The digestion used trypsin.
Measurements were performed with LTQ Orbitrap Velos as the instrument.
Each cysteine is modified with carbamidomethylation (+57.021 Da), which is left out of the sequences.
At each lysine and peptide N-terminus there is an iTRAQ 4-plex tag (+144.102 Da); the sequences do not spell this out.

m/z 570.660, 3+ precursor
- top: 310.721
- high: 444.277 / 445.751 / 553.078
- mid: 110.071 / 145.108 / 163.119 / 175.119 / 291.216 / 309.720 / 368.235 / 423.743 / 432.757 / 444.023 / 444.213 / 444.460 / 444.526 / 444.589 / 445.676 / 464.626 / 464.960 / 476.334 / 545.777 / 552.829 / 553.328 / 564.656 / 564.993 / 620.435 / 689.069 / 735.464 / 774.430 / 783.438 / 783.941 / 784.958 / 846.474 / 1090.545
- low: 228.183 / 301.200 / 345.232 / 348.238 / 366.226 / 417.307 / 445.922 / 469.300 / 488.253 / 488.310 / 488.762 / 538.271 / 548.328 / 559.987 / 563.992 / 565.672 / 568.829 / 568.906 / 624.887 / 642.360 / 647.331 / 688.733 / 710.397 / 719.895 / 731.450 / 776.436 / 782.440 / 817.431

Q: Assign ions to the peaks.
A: 291.216 -> y1 +K | 620.435 -> y3 +GK | 310.721 -> y3^2 | 735.464 -> y4 +D | 368.235 -> y4^2 | 432.757 -> y5^2 +E | 417.307 -> b1 +K | 731.450 -> b3 +WQ | 366.226 -> b3^2 | 846.474 -> b4 +D | 423.743 -> b4^2 | 1090.545 -> b6 +ED | 545.777 -> b6^2 | 564.656 -> precursor-18^3 | 564.993 -> precursor-17^3

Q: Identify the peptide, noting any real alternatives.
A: {"KWQDEDGKK": "very high, 99%"}